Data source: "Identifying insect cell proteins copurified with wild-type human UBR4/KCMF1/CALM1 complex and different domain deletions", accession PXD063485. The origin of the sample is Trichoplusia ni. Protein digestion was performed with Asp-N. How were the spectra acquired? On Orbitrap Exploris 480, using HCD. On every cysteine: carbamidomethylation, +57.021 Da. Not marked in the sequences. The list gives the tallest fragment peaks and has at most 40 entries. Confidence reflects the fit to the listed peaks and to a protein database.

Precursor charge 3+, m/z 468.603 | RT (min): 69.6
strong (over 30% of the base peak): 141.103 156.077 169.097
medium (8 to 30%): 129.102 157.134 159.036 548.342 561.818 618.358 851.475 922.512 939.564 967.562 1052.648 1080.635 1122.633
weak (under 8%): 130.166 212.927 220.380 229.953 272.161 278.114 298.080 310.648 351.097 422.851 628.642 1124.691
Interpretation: PALSIAPRESLIH [90%]
Modified residues: none
Share of listed intensity explained: 60%
Precursor neutral mass: 1402.787 Da
Fragment annotation: 156.08 (y(1)) | 851.48 (y(7)) | 922.51 (y(8)) | 1122.63 (y(10)) | 561.82 (y(10)²⁺) | 618.36 (y(11)²⁺) | 169.10 (b(2)) | 141.10 (a(2)) | 272.16 (ALS internal)